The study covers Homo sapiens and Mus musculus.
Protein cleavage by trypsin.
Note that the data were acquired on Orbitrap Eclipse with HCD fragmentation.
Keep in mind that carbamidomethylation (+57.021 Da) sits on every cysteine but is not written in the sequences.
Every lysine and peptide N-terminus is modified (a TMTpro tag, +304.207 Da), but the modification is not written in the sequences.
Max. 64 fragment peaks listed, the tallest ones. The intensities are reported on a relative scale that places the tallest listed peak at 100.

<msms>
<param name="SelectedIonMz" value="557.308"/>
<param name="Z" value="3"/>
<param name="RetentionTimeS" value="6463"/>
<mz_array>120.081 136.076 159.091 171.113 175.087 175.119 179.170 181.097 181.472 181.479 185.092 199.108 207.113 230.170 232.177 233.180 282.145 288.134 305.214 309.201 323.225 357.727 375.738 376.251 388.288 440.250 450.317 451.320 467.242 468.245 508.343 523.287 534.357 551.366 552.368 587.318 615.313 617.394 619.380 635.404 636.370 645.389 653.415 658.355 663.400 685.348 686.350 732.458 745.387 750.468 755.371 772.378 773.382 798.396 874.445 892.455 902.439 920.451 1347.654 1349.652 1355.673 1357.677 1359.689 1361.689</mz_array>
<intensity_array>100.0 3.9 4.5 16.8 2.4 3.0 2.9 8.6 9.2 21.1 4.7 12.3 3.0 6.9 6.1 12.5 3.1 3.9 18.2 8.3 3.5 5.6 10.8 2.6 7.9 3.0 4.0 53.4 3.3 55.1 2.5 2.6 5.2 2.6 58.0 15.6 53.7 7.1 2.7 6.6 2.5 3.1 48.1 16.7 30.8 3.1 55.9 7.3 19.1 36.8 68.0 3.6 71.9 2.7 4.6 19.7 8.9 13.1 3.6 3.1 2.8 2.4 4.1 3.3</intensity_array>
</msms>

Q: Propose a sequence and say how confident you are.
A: M[Dioxidation]FASFPTTK, probability 90%

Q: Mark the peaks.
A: 120.08 -> immonium F, 171.11 -> internal PT-CO, 181.10 -> internal PT-H2O, 199.11 -> internal PT, 305.21 -> whole tag, 375.74 -> y4++, 440.25 -> a1+, 451.32 -> y1+, 468.25 -> b1+, 534.36 -> y2-H2O+, 552.37 -> y2+, 587.32 -> a2+, 615.31 -> b2+, 635.40 -> y3-H2O+, 653.42 -> y3+, 658.36 -> a3+, 686.35 -> b3+, 732.46 -> y4-H2O+, 745.39 -> a4+, 750.47 -> y4+, 755.37 -> b4-H2O+, 773.38 -> b4+, 892.46 -> a5+, 902.44 -> b5-H2O+, 920.45 -> b5+

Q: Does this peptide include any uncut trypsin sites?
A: None present.

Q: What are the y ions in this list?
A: y1, y2, y3 and y4.